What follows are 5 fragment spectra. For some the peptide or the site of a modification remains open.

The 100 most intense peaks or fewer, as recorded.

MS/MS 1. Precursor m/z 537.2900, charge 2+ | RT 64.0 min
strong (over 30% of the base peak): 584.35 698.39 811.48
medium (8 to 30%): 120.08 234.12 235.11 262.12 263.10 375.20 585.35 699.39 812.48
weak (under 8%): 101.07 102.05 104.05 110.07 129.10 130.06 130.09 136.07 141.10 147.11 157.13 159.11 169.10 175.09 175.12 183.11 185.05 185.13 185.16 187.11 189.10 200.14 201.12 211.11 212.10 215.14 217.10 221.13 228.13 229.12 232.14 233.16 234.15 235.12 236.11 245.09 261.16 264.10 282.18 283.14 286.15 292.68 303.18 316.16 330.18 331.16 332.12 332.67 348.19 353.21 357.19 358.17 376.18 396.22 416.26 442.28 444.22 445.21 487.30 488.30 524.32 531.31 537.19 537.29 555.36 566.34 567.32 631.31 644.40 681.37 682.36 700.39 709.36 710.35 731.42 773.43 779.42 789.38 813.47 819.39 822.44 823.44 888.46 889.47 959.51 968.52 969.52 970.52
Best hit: N(deam)FLNPALAGR (firm, 98%)
Calculated mass: 1072.5665 Da
Precursor neutral mass: 1072.565 Da
Peaks accounted for: F immonium = 120.08, internal PA-CO = 141.10, internal AL-CO = 157.13, internal PA = 169.10, y1 = 175.12, internal AL = 185.13, internal LN-CO = 200.14, internal NP = 212.10, internal LN = 228.13, y2 = 232.14, internal FL-CO = 233.16, a2 = 235.11, a2 isotope = 236.11, b2-H2O = 245.09, internal FL = 261.16, b2 = 263.10, b2 isotope = 264.10, internal PAL = 282.18, internal NPA = 283.14, y3-NH3 = 286.15, y6 2+ = 292.68, y3 = 303.18, a3 = 348.19, internal PALA = 353.21, b3-H2O = 358.17, internal FLN = 375.20, b3 = 376.18, internal LNPA = 396.22, y4 = 416.26, y5 = 487.30, y5 isotope = 488.30, precursor 2+ = 537.29, y6-NH3 = 567.32, y6 = 584.35, y6 isotope = 585.35, y7-NH3 = 681.37, y7-NH3 isotope = 682.36, y7 = 698.39, y7 isotope = 699.39, y7 2nd isotope = 700.39, y8 = 811.48, y8 isotope = 812.48

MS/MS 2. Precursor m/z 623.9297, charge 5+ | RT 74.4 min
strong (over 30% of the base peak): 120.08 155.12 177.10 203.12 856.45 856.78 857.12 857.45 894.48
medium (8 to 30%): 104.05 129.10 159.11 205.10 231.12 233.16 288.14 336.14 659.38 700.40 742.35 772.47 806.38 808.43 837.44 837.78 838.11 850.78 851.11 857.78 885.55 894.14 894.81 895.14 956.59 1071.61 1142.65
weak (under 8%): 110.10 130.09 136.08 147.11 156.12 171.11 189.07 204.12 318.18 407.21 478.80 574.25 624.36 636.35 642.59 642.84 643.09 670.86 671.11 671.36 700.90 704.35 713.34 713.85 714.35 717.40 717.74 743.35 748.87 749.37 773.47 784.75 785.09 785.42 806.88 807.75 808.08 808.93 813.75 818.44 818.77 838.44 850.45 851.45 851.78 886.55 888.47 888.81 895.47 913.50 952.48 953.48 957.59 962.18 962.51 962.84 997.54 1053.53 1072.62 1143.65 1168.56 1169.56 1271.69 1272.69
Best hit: VMGFIGGTSDRPAPITDKEADAILNRLEK isolated at M+1 (firm, 99%)
Calculated mass: 3113.6179 Da
Precursor neutral mass: 3114.612 Da (M+1 peak)
Peaks accounted for: M immonium = 104.05, F immonium = 120.08, y1-H2O = 129.10, y1-NH3 = 130.09, y1 = 147.11, internal IG = 171.11, internal GF-CO = 177.10, internal MG = 189.07, a2 = 203.12, a2 isotope = 204.12, internal GF = 205.10, b2 = 231.12, b3 = 288.14, internal GFI = 318.18, internal MGF = 336.14, y8 2+ = 478.80, y11 2+ = 636.35, y5 = 659.38, y12 2+ = 700.40, y12 2+ isotope = 700.90, y19 3+ = 717.40, y19 3+ isotope = 717.74, y6 = 772.47, y6 isotope = 773.47, y21 3+ = 784.75, y21 3+ isotope = 785.09, y21 3+ 2nd isotope = 785.42, y14 2+ = 808.43, y14 2+ isotope = 808.93, y22 3+ = 818.44, y22 3+ isotope = 818.77, y23 3+ = 837.44, y23 3+ isotope = 837.78, y23 3+ 2nd isotope = 838.11, y23 3+ 3rd isotope = 838.44, y24 3+ = 856.45, y24 3+ isotope = 856.78, y24 3+ 2nd isotope = 857.12, y24 3+ 3rd isotope = 857.45, y7 = 885.55, y7 isotope = 886.55, y25 3+ = 894.14, y25 3+ isotope = 894.48, y25 3+ 2nd isotope = 894.81, y25 3+ 3rd isotope = 895.14, y16 2+ = 913.50, y8 = 956.59, y8 isotope = 957.59, y27 3+ = 962.18, y27 3+ isotope = 962.51, y27 3+ 2nd isotope = 962.84, y18 2+ = 997.54, y9 = 1071.61, y9 isotope = 1072.62, y10 = 1142.65, y10 isotope = 1143.65, y11 = 1271.69, y11 isotope = 1272.69

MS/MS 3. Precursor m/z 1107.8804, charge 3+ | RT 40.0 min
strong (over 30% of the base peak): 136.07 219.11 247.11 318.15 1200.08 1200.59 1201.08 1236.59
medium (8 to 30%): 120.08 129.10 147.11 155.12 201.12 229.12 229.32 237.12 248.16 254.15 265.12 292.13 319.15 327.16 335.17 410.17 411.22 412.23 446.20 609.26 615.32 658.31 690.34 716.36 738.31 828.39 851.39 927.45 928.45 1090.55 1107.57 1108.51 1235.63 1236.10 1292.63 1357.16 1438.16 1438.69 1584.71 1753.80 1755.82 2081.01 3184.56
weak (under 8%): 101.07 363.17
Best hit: M(ox)VAQYEIAGYVGGLVLGTDHSAEN(deam)ITGFYTK (fair, 80%)
Precursor neutral mass: 3320.619 Da
Peaks accounted for: Q immonium = 101.07, F immonium = 120.08, y1-H2O = 129.10, Y immonium = 136.07, y1 = 147.11, internal N(deam)I-CO = 201.12, a2 = 219.11, internal N(deam)I = 229.12, internal YT-CO = 237.12, b2 = 247.11, y2 = 248.16, b3-CH4SO = 254.15, internal YT = 265.12, internal QY = 292.13, b3 = 318.15, b3 isotope = 319.15, internal AQY = 363.17, y3 = 411.22, y3 isotope = 412.23, b4 = 446.20, b5 = 609.26, y5 = 615.32, y6 = 716.36, b6 = 738.31, b7 = 851.39, y17 2+ = 927.45, y21 2+ = 1090.55, y24 2+ = 1236.10, y25 2+ = 1292.63, y26 2+ = 1357.16, y27 2+ = 1438.69, y14 = 1584.71, y20 = 2081.01

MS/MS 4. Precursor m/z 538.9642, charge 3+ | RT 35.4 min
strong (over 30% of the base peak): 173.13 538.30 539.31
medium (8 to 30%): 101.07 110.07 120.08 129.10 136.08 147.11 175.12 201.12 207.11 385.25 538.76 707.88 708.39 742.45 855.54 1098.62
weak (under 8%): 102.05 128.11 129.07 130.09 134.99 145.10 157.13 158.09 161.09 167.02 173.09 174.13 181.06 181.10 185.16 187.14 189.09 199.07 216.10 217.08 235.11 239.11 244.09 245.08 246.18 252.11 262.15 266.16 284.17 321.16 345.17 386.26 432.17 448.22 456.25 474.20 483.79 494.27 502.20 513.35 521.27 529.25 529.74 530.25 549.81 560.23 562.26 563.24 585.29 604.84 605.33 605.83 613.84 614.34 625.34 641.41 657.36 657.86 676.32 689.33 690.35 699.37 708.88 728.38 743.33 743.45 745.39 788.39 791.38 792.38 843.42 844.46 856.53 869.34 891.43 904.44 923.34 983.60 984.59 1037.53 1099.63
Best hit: TVTSQDQITQKPLR (firm, 99%)
Calculated mass: 1613.8737 Da
Precursor neutral mass: 1613.871 Da
Peaks accounted for: Q immonium = 101.07, y1-NH3 = 158.09, internal TS-CO = 161.09, a2 = 173.13, a2 isotope = 174.13, y1 = 175.12, internal TS = 189.09, b2 = 201.12, internal SQ = 216.10, internal QD = 244.09, y3 = 385.25, y3 isotope = 386.26, internal TSQD = 432.17, y8-NH3 2+ = 483.79, y4 = 513.35, y9 2+ = 549.81, y10-H2O 2+ = 604.84, y10-NH3 2+ = 605.33, y10-NH3 2+ isotope = 605.83, y10 2+ = 613.84, y10 2+ isotope = 614.34, y5 = 641.41, y11 2+ = 657.36, y11 2+ isotope = 657.86, y12-NH3 2+ = 699.37, y12 2+ = 707.88, y12 2+ isotope = 708.39, y12 2+ 2nd isotope = 708.88, y6 = 742.45, y6 isotope = 743.45, y7 = 855.54, y7 isotope = 856.53, y8 = 983.60, y9 = 1098.62, y9 isotope = 1099.63

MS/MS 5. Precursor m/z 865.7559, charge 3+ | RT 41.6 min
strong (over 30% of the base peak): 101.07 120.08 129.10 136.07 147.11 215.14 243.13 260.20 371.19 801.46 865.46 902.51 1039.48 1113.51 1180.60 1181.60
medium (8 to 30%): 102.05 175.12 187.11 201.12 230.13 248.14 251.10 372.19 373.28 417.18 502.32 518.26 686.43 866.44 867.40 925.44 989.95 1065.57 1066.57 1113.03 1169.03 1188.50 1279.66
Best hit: LEQFVESDFAQVDYTDAIEILK with a sodium ion in place of a proton (+21.982 Da) (unlocalised) (good, 90%)
Precursor neutral mass: 2594.246 Da
Peaks accounted for: Q immonium = 101.07, E immonium = 102.05, F immonium = 120.08, y1-H2O = 129.10, Y immonium = 136.07, y1 = 147.11, a2 = 215.14, b2 = 243.13, y2 = 260.20, b3 = 371.19, b3 isotope = 372.19, y3 = 373.28, y4 = 502.32, b4 = 518.26, y6 = 686.43, y7 = 801.46, y8 = 902.51, y16 2+ = 925.44, y17 2+ = 989.95, y18 2+ = 1039.48, y9 = 1065.57, y9 isotope = 1066.57, y19 2+ = 1113.03, y10 = 1180.60, y10 isotope = 1181.60, b10 = 1188.50, y11 = 1279.66

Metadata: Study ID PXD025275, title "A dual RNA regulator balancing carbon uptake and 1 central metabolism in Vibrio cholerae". Species: Vibrio cholerae O1 biovar El Tor str. N16961. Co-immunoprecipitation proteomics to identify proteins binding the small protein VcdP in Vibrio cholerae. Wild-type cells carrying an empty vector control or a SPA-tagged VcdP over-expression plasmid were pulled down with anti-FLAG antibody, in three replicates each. Anti-FLAG co-immunoprecipitation from mid-log LB cultures; SP3 cleanup, reduction, alkylation, trypsin digestion; nanoLC on Acclaim PepMap C18 (50 cm) coupled to Q Exactive Plus; Proteome Discoverer SequestHT search. Protease for the digest: trypsin. The spectra come from Q Exactive Plus, and fragmentation was by HCD.